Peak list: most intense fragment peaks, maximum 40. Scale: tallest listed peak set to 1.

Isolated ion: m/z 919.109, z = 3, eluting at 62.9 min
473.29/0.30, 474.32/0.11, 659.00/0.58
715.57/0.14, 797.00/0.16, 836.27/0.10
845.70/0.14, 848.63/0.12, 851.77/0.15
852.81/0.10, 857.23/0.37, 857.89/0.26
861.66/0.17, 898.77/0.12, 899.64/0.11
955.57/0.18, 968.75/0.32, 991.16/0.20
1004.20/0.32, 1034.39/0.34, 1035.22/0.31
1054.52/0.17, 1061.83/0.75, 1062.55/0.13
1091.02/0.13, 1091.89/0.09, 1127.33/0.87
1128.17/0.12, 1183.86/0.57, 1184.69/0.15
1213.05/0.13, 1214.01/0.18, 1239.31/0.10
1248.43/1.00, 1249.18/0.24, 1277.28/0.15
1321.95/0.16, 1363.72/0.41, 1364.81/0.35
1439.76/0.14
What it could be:
1. IFELMDAVDEYIPTPERDTEKPF, 0.99
Monoisotopic mass: 2754.3098 Da; Matched intensity: 53%; Bonds covered: 11 of 22; From protein: Elongation factor Tu (tuf, P33166); Residues: 190-212; Cleavage: one end was not made by the enzyme
Annotation:
y11++ 659.00
y12++ 715.57
y13++ 797.00
y14++ 861.66
y16++ 968.75
y17++ 1004.20
y18++ 1061.83
y19++ 1127.33
y20++ 1183.86
y21++ 1248.43
y22++ 1321.95
b9 1034.39
b12 1439.76

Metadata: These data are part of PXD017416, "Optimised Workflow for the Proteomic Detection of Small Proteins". The sample comes from Bacillus subtilis subsp. subtilis str. 168. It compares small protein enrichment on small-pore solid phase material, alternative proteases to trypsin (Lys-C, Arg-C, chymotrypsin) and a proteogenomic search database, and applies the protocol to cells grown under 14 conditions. Recorded for this sample: strain: 168 trp+; material: cells (intracellular proteins); extract: Lys-C digest; method: LTQ Orbitrap Elite, CID. The digesting enzyme was trypsin. The experiment used CID for fragmentation. Expect fragment mass errors of up to 0.5 m/z.